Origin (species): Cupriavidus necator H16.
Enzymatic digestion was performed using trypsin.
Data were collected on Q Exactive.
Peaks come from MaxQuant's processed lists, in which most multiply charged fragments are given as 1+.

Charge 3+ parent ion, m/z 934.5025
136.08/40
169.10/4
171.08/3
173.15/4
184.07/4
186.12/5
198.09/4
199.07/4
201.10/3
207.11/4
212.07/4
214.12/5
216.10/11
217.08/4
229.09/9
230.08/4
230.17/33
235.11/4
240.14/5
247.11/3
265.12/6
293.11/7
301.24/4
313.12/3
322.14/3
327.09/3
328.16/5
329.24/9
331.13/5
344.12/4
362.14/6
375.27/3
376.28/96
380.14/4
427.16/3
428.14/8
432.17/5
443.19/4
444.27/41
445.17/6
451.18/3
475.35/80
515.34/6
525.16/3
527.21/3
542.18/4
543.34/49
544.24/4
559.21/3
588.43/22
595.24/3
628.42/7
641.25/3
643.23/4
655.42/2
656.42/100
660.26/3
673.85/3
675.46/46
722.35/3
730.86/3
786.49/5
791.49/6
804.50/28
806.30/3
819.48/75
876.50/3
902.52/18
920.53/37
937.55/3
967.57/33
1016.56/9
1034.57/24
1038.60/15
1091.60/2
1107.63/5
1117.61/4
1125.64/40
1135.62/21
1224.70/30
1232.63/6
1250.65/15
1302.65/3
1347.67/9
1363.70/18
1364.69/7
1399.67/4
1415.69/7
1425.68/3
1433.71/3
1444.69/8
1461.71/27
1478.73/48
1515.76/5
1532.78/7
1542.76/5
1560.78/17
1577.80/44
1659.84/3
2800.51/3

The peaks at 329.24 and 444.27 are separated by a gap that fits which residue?
Delta = 115.03; match: aspartate (D) (residue mass 115.03).

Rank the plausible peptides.
[+229.1629]-VDVIYTNTDNNVVSAYESLVK[+229.1629] [0.99]

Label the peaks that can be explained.
656.42	b(4)
376.28	y(1)
475.35	y(2)
819.48	b(5)
543.34	b(3)
1478.73	b(11)
675.46	y(4)
1577.80	b(12)
444.27	b(2)
136.08	immonium Y
1125.64	y(8)
920.53	b(6)
230.17	whole tag
967.57	y(6)
1224.70	y(9)
804.50	y(5)
1461.71	b(11)-17
1034.57	b(7)
588.43	y(3)
1135.62	b(8)
902.52	b(6)-18
1560.78	b(12)-17
1038.60	y(7)
1250.65	b(9)
216.10	int. TN
229.09	int. NN
1016.56	b(7)-18
1347.67	b(10)-17
329.24	b(1)
293.11	int. YE
628.42	a(4)
1364.69	b(10)
1232.63	b(9)-18
265.12	int. YT
791.49	a(5)
445.17	int. NTDN
362.14	int. YES-18
515.34	a(3)
328.16	int. NNV
186.12	int. NV-28
432.17	int. TNTD
786.49	y(5)-18
1107.63	y(8)-18
214.12	int. NV
331.13	int. NTD
207.11	int. AY-28
344.12	int. DNN
380.14	int. YES
217.08	int. TD
1117.61	b(8)-18
198.09	int. TN-18
301.24	a(1)
199.07	int. TD-18
230.08	int. DN
443.19	int. DNNV
235.11	int. AY
322.14	int. SAY
451.18	int. SAYE
313.12	int. NTD-18
1659.84	b(13)-17
201.10	int. NN-28
247.11	int. YT-18

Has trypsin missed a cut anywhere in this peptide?
Missed cleavages: none.

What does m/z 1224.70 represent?
m/z 1224.70: y(9), the last 9 residues (VSAYESLVK), charge 1+.

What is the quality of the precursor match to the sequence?
Compared with the calculated m/z (934.5040), the error amounts to -1.6 ppm.